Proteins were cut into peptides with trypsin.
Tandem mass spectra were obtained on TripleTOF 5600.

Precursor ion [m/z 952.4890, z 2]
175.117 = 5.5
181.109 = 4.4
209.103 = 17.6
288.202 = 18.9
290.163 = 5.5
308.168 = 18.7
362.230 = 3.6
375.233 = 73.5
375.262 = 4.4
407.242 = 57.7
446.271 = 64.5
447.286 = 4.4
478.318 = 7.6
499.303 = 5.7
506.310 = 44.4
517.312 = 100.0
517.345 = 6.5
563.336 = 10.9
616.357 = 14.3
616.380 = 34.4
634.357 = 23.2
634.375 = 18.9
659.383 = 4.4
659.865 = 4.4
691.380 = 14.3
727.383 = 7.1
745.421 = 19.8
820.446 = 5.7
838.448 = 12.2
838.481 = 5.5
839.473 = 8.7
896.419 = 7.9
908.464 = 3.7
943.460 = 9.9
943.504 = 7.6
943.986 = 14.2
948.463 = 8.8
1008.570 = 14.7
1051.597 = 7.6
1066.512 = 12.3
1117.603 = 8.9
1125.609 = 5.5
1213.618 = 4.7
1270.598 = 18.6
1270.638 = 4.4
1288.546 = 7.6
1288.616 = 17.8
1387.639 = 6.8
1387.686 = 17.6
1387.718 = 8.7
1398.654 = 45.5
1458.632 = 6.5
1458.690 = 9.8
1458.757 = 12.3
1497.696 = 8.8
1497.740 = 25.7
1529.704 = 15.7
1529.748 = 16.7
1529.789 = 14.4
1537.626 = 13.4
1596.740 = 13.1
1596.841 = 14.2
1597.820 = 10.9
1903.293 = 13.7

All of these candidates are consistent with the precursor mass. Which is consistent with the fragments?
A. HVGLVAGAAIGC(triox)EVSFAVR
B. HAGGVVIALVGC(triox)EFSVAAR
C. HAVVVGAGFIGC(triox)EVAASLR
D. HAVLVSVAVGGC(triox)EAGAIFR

Answer: C

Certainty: 0.90
Fragment annotation: y1 175.117, a2 181.109, b2 209.103, y2 288.202, b3-H2O 290.163, b3 308.168, y3 375.233, b4 407.242, y4 446.271, a5 478.318, y5-H2O 499.303, b5 506.310, y5 517.312, b6 563.336, b7-H2O 616.357, y6 616.380, b7 634.375, b8 691.380, y7-H2O 727.383, y7 745.421, b9-H2O 820.446, b9 838.448, y8 896.419, p-H2O 2+ 943.504, p-NH3 2+ 943.986, b11 1008.570, y10 1066.512, y11 1213.618, y12 1270.598, b13 1288.616, b14 1387.686, y14 1398.654, b15 1458.690, y15 1497.740, b16 1529.748, y16 1596.841, y16 iso1 1597.820